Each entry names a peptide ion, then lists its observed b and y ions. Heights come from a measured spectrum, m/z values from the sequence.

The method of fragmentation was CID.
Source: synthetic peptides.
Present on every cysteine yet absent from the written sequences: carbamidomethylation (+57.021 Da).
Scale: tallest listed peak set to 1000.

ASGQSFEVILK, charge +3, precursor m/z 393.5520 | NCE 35
1) 147.11|249 [y1]
2) 159.08|27 [b2]
3) 187.14|47 [y3++]
4) 216.10|160 [b3]
5) 260.20|1000 [y2]
6) 301.20|82 [y5++]
7) 344.16|66 [b4]
8) 373.28|49 [y3]
9) 374.73|378 [y6++]
10) 418.25|12 [y7++]
11) 431.19|23 [b5]
12) 472.35|81 [y4]
13) 482.28|40 [y8++]
14) 578.26|5 [b6]
15) 601.39|61 [y5]
16) 707.30|1 [b7]
17) 748.46|1 [y6]
18) 806.37|110 [b8]
19) 835.49|1 [y7]
20) 919.45|43 [b9]

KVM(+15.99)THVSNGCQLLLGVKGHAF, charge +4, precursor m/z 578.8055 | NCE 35
1) 166.09|70 [y1]
2) 187.10|16 [y5+++]
3) 188.11|2 [b3++]
4) 205.11|6 [b5+++]
5) 216.11|4 [y4++]
6) 220.13|6 [y6+++]
7) 228.17|20 [b2]
8) 237.12|93 [y2]
9) 238.13|13 [b6+++]
10) 238.63|2 [b4++]
11) 239.13|2 [y7+++]
12) 267.14|28 [b7+++]
13) 280.15|21 [y5++]
14) 305.16|16 [b8+++]
15) 307.16|70 [b5++]
16) 314.52|18 [y9+++]
17) 329.69|32 [y6++]
18) 352.22|4 [y10+++]
19) 356.69|137 [b6++]
20) 358.20|61 [y7++]
21) 374.18|56 [y3]
22) 375.21|29 [b3]
23) 377.51|55 [b10+++]
24) 400.21|141 [b7++]
25) 414.74|211 [y8++]
26) 420.19|54 [b11+++]
27) 448.25|88 [y12+++]
28) 457.23|62 [b8++]
29) 457.89|147 [b12+++]
30) 467.26|36 [y13+++]
31) 471.28|104 [y9++]
32) 476.25|33 [b4]
33) 485.74|124 [b9++]
34) 505.27|77 [y14+++]
35) 527.82|50 [y10++]
36) 533.28|273 [b14+++]
37) 534.28|144 [y15+++]
38) 552.28|62 [b15+++]
39) 559.30|269 [y5]
40) 565.76|225 [b10++]
41) 567.30|1000 [y16+++]
42) 585.31|32 [b16+++]
43) 613.31|307 [b5]
44) 628.01|26 [b17+++]
45) 629.79|606 [b11++]
46) 647.01|134 [b18+++]
47) 658.37|91 [y6]
48) 671.87|138 [y12++]
49) 686.33|916 [b12++]
50) 692.70|292 [b19+++]
51) 695.68|142 [y19+++]
52) 700.38|228 [y13++]
53) 712.38|85 [b6]
54) 715.39|794 [y7]
55) 716.38|744 [b20+++]
56) 728.71|358 [y20+++]
57) 742.87|495 [b13++]
58) 757.40|316 [y14++]
59) 799.41|209 [b14++]
60) 799.41|209 [b7]
61) 800.92|798 [y15++]
62) 828.47|501 [y8]
63) 850.45|92 [y16++]
64) 877.46|53 [b16++]
65) 913.46|22 [b8]
66) 918.98|10 [y17++]
67) 941.51|89 [b17++]
68) 941.56|89 [y9]
69) 969.50|8 [y18++]
70) 970.02|8 [b18++]
71) 970.48|48 [b9]
72) 1038.55|2 [b19++]
73) 1054.64|21 [y10]
74) 1074.06|3 [b20++]
75) 1130.51|10 [b10]
76) 1258.57|1 [b11]
77) 1399.75|1 [y13]

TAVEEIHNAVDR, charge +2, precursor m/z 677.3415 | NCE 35
1) 272.16|49 [b3]
2) 290.15|80 [y2]
3) 356.18|57 [y6++]
4) 389.21|72 [y3]
5) 401.20|58 [b4]
6) 460.25|183 [y4]
7) 477.24|43 [y8++]
8) 483.24|12 [b9++]
9) 530.25|169 [b5]
10) 532.77|237 [b10++]
11) 541.76|268 [y9++]
12) 574.29|538 [y5]
13) 590.29|31 [b11++]
14) 591.30|408 [y10++]
15) 626.82|93 [y11++]
16) 643.33|120 [b6]
17) 711.35|1000 [y6]
18) 780.39|231 [b7]
19) 824.44|406 [y7]
20) 894.43|117 [b8]
21) 953.48|300 [y8]
22) 965.47|98 [b9]
23) 1064.54|145 [b10]
24) 1082.52|242 [y9]
25) 1179.56|249 [b11]
26) 1181.59|59 [y10]

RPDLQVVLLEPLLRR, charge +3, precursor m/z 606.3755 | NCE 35
1) 175.12|51 [y1]
2) 185.10|8 [b3++]
3) 222.66|5 [y3++]
4) 254.16|142 [b2]
5) 279.20|5 [y4++]
6) 305.67|16 [b5++]
7) 327.72|867 [y5++]
8) 331.22|15 [y2]
9) 355.20|117 [b6++]
10) 369.19|260 [b3]
11) 392.25|55 [y6++]
12) 404.74|175 [b7++]
13) 444.30|64 [y3]
14) 448.79|74 [y7++]
15) 461.28|251 [b8++]
16) 482.27|54 [b4]
17) 505.33|100 [y8++]
18) 517.82|78 [b9++]
19) 554.86|97 [y9++]
20) 557.39|42 [y4]
21) 582.34|63 [b10++]
22) 610.33|63 [b5]
23) 654.44|521 [y5]
24) 668.43|54 [y11++]
25) 687.41|12 [b12++]
26) 709.40|302 [b6]
27) 724.97|828 [y12++]
28) 743.95|18 [b13++]
29) 782.48|684 [y13++]
30) 783.48|216 [y6]
31) 808.47|458 [b7]
32) 822.00|668 [b14++]
33) 831.01|1000 [y14++]
34) 896.57|72 [y7]
35) 921.55|365 [b8]
36) 1009.65|35 [y8]
37) 1034.64|107 [b9]
38) 1108.72|16 [y9]
39) 1163.68|297 [b10]
40) 1207.79|1 [y10]
41) 1260.73|1 [b11]
42) 1373.82|5 [b12]
43) 1486.90|8 [b13]

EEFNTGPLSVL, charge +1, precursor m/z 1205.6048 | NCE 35
1) 431.29|13 [y4]
2) 528.34|651 [y5]
3) 585.36|593 [y6]
4) 621.25|14 [b5]
5) 678.27|92 [b6]
6) 686.41|409 [y7]
7) 775.33|52 [b7]
8) 800.45|238 [y8]
9) 888.41|219 [b8]
10) 947.52|418 [y9]
11) 975.44|199 [b9]
12) 1074.51|1000 [b10]
13) 1076.56|14 [y10]

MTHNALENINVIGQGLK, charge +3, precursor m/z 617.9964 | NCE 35
1) 223.14|4 [y4++]
2) 233.10|13 [b2]
3) 251.65|6 [y5++]
4) 260.20|35 [y2]
5) 278.12|1 [b5++]
6) 308.19|16 [y6++]
7) 317.22|159 [y3]
8) 334.66|8 [b6++]
9) 357.73|45 [y7++]
10) 370.15|19 [b3]
11) 399.18|31 [b7++]
12) 414.75|156 [y8++]
13) 445.28|106 [y4]
14) 456.21|180 [b8++]
15) 471.29|149 [y9++]
16) 484.20|30 [b4]
17) 502.30|992 [y5]
18) 512.75|646 [b9++]
19) 528.31|84 [y10++]
20) 555.23|127 [b5]
21) 569.77|577 [b10++]
22) 592.84|35 [y11++]
23) 615.38|10 [y6]
24) 649.38|24 [y12++]
25) 668.32|154 [b6]
26) 675.85|423 [b12++]
27) 704.36|94 [b13++]
28) 714.45|366 [y7]
29) 741.92|11 [y14++]
30) 768.39|122 [b14++]
31) 796.90|70 [b15++]
32) 797.36|206 [b7]
33) 810.45|18 [y15++]
34) 828.49|1000 [y8]
35) 853.44|528 [b16++]
36) 911.40|225 [b8]
37) 941.58|48 [y9]
38) 1024.49|131 [b9]
39) 1055.62|25 [y10]
40) 1138.53|31 [b10]
41) 1184.66|6 [y11]
42) 1237.60|19 [b11]
43) 1350.68|1 [b12]

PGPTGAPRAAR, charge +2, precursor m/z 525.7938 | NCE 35
1) 155.08|33 [b2]
2) 175.12|299 [y1]
3) 246.16|28 [y2]
4) 252.13|41 [b3]
5) 285.68|10 [y5++]
6) 317.19|125 [y3]
7) 321.20|21 [y6++]
8) 349.71|55 [y7++]
9) 353.18|63 [b4]
10) 367.70|30 [b8++]
11) 400.23|22 [y8++]
12) 403.22|23 [b9++]
13) 410.20|55 [b5]
14) 448.76|1000 [y9++]
15) 473.29|33 [y4]
16) 477.27|940 [y10++]
17) 481.24|214 [b6]
18) 570.35|256 [y5]
19) 578.29|21 [b7]
20) 641.38|89 [y6]
21) 698.41|178 [y7]
22) 734.39|109 [b8]
23) 799.45|43 [y8]
24) 805.43|43 [b9]
25) 876.47|581 [b10]
26) 896.51|29 [y9]
27) 953.53|38 [y10]